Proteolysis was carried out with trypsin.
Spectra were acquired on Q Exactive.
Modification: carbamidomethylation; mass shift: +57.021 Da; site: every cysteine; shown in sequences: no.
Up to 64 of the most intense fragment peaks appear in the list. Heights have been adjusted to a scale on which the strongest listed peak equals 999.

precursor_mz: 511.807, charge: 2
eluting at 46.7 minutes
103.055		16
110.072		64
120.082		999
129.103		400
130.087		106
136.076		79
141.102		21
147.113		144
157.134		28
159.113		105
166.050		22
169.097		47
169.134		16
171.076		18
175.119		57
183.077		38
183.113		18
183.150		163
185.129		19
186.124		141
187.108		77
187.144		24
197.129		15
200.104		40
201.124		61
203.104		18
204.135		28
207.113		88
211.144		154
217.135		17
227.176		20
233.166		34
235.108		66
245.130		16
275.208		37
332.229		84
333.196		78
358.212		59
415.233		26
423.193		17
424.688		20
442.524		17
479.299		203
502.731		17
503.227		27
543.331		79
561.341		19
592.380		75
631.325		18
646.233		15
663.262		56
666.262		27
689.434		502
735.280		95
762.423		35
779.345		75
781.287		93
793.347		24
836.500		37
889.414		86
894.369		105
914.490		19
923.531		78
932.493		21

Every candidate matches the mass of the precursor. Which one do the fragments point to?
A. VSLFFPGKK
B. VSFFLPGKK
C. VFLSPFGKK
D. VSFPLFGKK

Pick D, VSFPLFGKK.

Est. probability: 99%
Ions assigned: y1 147.113, y2 275.208, y3 332.229, y4 479.299, y5 592.380, y6 689.434, y7 836.500, y8 923.531, b2 187.108, y1-H2O 129.103, y1-NH3 130.087, b2-H2O 169.097, a2 159.113, int(PL-CO) 183.150, int(GK) 186.124, int(SF-CO) 207.113, int(PL) 211.144, int(FP-CO) 217.135, int(SF) 235.108, int(FP) 245.130, int(FPL) 358.212, int(PLFG) 415.233, int(PLFGK) 543.331, imm(F) 120.082